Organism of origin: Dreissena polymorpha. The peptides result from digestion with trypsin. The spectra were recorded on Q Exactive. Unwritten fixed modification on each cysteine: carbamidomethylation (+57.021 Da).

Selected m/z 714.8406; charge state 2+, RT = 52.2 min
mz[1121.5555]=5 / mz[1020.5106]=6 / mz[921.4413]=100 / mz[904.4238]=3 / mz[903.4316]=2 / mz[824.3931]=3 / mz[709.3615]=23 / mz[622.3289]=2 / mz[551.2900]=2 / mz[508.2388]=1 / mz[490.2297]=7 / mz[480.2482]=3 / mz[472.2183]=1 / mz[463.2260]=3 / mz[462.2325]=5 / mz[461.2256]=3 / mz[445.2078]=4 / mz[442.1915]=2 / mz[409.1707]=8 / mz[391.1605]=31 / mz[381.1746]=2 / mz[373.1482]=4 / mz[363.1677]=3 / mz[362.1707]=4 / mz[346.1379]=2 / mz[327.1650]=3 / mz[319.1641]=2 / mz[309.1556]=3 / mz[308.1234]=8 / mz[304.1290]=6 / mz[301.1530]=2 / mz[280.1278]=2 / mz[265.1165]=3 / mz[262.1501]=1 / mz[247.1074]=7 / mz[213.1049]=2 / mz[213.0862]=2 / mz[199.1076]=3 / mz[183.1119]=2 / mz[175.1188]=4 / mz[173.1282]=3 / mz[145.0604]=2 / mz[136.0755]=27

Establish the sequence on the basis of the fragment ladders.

Precursor at m/z 714.8406 and 2+, hence neutral mass 1427.667 Da.

The y-ion series, read from the C-terminus, with a start of 19.018 (water plus a proton):
y1 175.1188: +156.1010 = R
y2 262.1501: +87.0313 = S
y ion 551.2900: +289.1399 = an open gap
y ion 622.3289: +71.0389 = A
y ion 709.3615: +87.0326 = S
y ion 824.3931: +115.0316 = D
y ion 921.4413: +97.0482 = P
y ion 1020.5106: +99.0693 = V
y ion 1121.5555: +101.0449 = T
MH+ - last y ion: 307.12 = possibly C(+57.02) + F (order not shown)

b ions, from the N-terminus, starting at a proton (1.007):
b2 145.0604: +144.0531 = possibly G + S (order not shown)
b3 308.1234: +163.0630 = Y
b4 409.1707: +101.0473 = T
b5 508.2388: +99.0681 = V

These steps get as far as [gap 144.0531]YTVPDSA[gap 289.1399]SR, leaving the gaps open.

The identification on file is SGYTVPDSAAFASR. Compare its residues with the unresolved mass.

Gap 144.0531 -> SG (144.053)
Gap 289.1399 -> AFA (289.143)
The whole peptide comes to 1427.668 Da, against 1427.667 measured.

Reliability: 0.99
Peak assignments:
* 921.44 = y9
* 391.16 = b4-H2O
* 136.08 = Imm-Y
* 709.36 = y7
* 308.12 = b3
* 409.17 = b4
* 490.23 = b5-H2O
* 247.11 = internal YT-H2O
* 1020.51 = y10
* 1121.56 = y11
* 175.12 = y1
* 824.39 = y8
* 463.23 = y4-NH3
* 461.23 = y9^2+
* 265.12 = internal YT
* 903.43 = y9-H2O
* 442.19 = internal PDSAA
* 551.29 = y5
* 622.33 = y6
* 213.09 = internal PD
* 145.06 = b2
* 280.13 = a3
* 381.17 = a4
* 262.15 = y2
* 508.24 = b5